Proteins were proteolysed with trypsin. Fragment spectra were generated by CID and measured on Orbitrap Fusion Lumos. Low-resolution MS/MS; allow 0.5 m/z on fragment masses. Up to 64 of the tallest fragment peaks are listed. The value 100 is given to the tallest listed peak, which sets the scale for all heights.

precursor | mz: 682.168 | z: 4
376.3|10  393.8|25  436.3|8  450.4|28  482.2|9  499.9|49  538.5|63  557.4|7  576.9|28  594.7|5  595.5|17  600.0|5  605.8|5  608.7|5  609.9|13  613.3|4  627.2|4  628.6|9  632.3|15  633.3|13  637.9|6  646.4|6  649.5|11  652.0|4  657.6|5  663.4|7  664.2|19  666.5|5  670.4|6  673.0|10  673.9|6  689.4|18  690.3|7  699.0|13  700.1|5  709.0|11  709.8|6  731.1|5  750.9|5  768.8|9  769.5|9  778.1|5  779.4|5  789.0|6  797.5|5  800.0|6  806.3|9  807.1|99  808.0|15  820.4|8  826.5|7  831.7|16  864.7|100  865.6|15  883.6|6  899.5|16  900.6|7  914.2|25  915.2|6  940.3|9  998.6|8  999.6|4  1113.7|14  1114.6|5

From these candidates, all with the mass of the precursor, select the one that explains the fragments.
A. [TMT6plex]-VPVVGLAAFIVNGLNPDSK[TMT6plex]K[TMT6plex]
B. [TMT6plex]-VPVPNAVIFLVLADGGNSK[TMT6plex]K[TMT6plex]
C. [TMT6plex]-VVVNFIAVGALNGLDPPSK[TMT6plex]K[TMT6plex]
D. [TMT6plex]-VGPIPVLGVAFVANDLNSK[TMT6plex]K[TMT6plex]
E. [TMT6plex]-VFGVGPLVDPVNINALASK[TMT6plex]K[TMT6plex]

E fits best. Matching b and y ions: 4 for A, 6 for B, 5 for C, 5 for D and 19 for E.

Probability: 99%
Interpreted peaks:
376.3: y(1)+
450.4: b(7)++
499.9: b(8)++
538.5: y(11)+++ or y(6)++
576.9: y(12)+++
595.5: y(7)++
605.8: b(10)++
609.9: y(13)+++
632.3: b(4)+
646.4: b(11)-H2O++
652.0: y(8)++
689.4: b(5)+
690.3: b(5)+ isotope
699.0: y(16)+++
709.0: y(9)++
768.8: b(13)++
807.1: y(11)++
864.7: y(12)++
899.5: b(7)+
900.6: b(7)+ isotope
914.2: y(13)++
998.6: b(8)+
999.6: b(8)+ isotope
1113.7: b(9)+
1114.6: b(9)+ isotope